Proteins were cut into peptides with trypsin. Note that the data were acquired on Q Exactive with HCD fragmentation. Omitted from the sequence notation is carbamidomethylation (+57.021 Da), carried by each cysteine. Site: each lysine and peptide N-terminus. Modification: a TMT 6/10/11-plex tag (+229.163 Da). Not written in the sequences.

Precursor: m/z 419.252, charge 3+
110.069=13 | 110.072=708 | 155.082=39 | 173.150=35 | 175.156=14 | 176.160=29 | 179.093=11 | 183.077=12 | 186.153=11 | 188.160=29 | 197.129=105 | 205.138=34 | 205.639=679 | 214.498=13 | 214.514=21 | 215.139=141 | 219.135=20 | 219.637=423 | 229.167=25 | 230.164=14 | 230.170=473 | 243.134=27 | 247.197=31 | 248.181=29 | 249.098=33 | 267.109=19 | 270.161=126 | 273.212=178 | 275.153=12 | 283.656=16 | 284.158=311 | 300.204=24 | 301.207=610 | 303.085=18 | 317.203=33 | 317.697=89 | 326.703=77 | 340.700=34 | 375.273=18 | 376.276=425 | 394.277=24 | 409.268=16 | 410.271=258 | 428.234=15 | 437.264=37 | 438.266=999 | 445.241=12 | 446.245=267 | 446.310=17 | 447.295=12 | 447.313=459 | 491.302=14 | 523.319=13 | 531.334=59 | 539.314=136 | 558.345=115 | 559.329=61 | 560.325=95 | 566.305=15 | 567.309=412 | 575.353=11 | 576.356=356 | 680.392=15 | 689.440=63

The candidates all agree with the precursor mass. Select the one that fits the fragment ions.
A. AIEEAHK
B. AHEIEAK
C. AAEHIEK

(B)
Match counts for b and y ions: 2 for A, 11 for B and 2 for C.

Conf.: high, 99%
Peak assignments: H immonium 110.072, internal-EI-CO 215.139, b2++ 219.637, cleaved tag 230.170, internal-EI 243.134, internal-HE-H2O 249.098, internal-HE 267.109, a1 273.212, b3-H2O++ 275.153, b3++ 284.158, b1 301.207, b4++ 340.700, y1 376.276, a2 410.271, b2 438.266, y2 447.313, a3 539.314, y3-H2O 558.345, y3-NH3 559.329, b3 567.309, y3 576.356, b4 680.392, y4 689.440